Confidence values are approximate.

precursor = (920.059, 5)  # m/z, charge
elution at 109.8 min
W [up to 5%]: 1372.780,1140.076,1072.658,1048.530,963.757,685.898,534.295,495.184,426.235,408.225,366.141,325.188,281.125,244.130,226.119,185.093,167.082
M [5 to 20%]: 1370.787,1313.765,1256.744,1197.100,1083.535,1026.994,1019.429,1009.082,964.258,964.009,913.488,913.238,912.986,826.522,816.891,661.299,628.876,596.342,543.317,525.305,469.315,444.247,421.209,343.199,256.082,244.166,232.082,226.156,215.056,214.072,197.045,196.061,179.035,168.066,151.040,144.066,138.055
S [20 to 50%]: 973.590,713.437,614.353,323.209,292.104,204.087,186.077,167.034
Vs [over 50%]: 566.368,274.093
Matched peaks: y2 = 244.17; y4 = 469.32; y5 = 566.37; y6 = 713.44; y7 = 826.52; y8 = 973.59; y9 = 1072.66; y11 = 1256.74; y11++ = 628.88; y12 = 1313.77; y13 = 1370.79; y13++ = 685.90; y19++ = 1009.08; b3 = 343.20; b4 = 444.25; b5 = 543.32; b6 = 614.35; b15++ = 816.89; b19++ = 1026.99; b20++ = 1083.54; b21++ = 1140.08; b23++ = 1197.10; y2-H2O = 226.16; b3-H2O = 325.19; b4-H2O = 426.24; b5-H2O = 525.31; b6-H2O = 596.34; oxonium HexNAc fragment = 138.06; oxonium HexNAc fragment = 144.07; oxonium HexNAc-2H2O = 168.07; oxonium HexNAc-H2O = 186.08; oxonium HexNAc = 204.09; oxonium NeuAc-H2O = 274.09; oxonium NeuAc = 292.10; oxonium HexHexNAc = 366.14; Y0++++ = 912.99; Y1++++ = 963.76; int(PS-H2O) = 167.08; int(PS) = 185.09; int(DK) = 244.13; int(PPK) = 323.21; int(PPPE) = 421.21; int(PPPEL) = 534.30; int(PSTC[Carbamidomethyl]SK) = 661.30; Y0++++ M+1 = 913.24; Y0++++ M+2 = 913.49; Y1++++ M+1 = 964.01; Y1++++ M+2 = 964.26
Likeliest peptide: VDKTVAPSTC[Carbamidomethyl]SKPTC[Carbamidomethyl]PPPELLGGPSVFIFPPKPK with O-linked sugar of composition HexNAc1Hex1NeuAc2 (+947.323 Da); the site is not settled [0.90]

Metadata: Sample species: Homo sapiens. Recorded for this sample: material: cells; treatment: in situ cross-linking with DSS; extract: anti-CCT antibody immunoprecipitation. Digested with trypsin. Instrument: Q Exactive HF; fragmentation: HCD.